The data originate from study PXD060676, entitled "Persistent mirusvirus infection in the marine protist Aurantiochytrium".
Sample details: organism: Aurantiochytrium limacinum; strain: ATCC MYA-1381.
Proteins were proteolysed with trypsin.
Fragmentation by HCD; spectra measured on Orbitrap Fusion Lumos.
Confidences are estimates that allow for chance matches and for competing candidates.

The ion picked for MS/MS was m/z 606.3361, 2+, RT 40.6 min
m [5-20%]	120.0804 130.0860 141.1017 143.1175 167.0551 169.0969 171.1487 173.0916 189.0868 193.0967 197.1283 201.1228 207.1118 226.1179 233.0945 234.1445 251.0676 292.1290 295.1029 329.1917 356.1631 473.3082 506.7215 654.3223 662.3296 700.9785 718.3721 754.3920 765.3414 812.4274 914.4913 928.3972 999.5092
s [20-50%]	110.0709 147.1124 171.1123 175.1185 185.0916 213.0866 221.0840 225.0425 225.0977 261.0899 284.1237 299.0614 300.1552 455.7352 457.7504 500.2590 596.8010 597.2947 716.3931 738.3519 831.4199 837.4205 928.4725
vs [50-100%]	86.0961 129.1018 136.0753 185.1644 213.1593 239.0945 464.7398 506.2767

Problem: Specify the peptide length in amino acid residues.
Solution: Residue count: 12.

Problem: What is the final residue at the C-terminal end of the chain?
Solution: K, lysine.

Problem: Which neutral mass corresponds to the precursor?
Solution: By the relation M = (m/z − 1.00728) × 2, M is 1210.658 Da.

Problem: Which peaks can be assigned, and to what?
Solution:
m/z 86.10: imm. L/I
m/z 129.10: y(1)-H2O
m/z 130.09: y(1)-NH3
m/z 147.11: y(1)
m/z 185.16: a(2)
m/z 213.16: b(2)
m/z 234.14: y(2)
m/z 284.12: internal-APD
m/z 455.74: y(9)-H2O 2+
m/z 464.74: y(9) 2+
m/z 500.26: y(10) 2+
m/z 716.39: y(7)
m/z 831.42: y(8)
m/z 928.47: y(9)
m/z 999.51: y(10)

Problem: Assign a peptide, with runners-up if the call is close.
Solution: IVAPDTGNPLSK
Chance of being right: 99%
Other contenders: none

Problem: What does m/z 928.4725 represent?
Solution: That peak, m/z 928.4725, is y(9): the last 9 residues (PDTGNPLSK), charge 1+.

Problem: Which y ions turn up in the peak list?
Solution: y1, y2, y7, y8, y9 and y10.

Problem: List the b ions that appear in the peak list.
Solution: b2.

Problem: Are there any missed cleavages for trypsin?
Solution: There are none.